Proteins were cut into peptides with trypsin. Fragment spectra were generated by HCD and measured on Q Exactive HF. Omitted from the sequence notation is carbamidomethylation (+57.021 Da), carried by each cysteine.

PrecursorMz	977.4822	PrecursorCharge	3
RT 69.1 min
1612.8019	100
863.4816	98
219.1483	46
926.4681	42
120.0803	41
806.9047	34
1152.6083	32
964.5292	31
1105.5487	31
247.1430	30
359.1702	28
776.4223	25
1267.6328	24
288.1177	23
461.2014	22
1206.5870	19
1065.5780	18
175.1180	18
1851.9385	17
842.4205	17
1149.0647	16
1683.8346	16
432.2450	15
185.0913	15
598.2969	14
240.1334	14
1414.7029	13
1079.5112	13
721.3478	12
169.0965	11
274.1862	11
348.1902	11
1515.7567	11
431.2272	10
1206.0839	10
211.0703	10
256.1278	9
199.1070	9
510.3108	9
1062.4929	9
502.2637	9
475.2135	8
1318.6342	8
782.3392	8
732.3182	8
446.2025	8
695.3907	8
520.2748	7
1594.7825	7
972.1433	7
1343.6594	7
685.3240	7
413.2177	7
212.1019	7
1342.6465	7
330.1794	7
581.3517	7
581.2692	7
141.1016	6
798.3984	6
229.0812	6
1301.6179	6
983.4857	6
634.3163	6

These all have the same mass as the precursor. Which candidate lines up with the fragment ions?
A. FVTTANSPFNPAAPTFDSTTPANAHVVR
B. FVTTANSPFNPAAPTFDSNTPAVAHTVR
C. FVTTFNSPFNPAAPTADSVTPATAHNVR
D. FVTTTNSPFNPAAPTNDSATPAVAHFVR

Which one? A, FVTTANSPFNPAAPTFDSTTPANAHVVR. b and y ions with a match: 31 for A, 25 for B, 9 for C and 6 for D.

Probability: 99%
Fragment matches: 1612.8019: y15, 863.4816: y8, 219.1483: a2, 926.4681: y18++, 120.0803: immonium F, 806.9047: y15++, 1152.6083: y11, 964.5292: y9, 1105.5487: y21++, 247.1430: b2, 359.1702: int(PFN), 1267.6328: y12, 461.2014: int(PTFD), 1206.5870: y23++ iso1, 1065.5780: y10, 175.1180: y1, 1851.9385: y18, 842.4205: y16++, 1149.0647: y22++, 1683.8346: y16, 432.2450: y8++, 185.0913: int(SP), 598.2969: int(PFNPAA), 240.1334: int(PAA), 1414.7029: y13, 1079.5112: b10, 721.3478: b7, 169.0965: int(PA), 274.1862: y2, 348.1902: b3, 1515.7567: y14, 431.2272: b4-H2O, 1206.0839: y23++, 199.1070: int(PT), 510.3108: y4, 1062.4929: b10-NH3, 502.2637: b5-H2O, 1318.6342: b13, 446.2025: int(NSPF), 695.3907: y6, 520.2748: b5, 1594.7825: y15-H2O, 212.1019: int(NP), 1342.6465: y26++, 330.1794: b3-H2O, 581.3517: y5, 141.1016: int(PA-CO), 798.3984: y15-NH3++, 1301.6179: b13-NH3, 983.4857: y19++, 634.3163: b6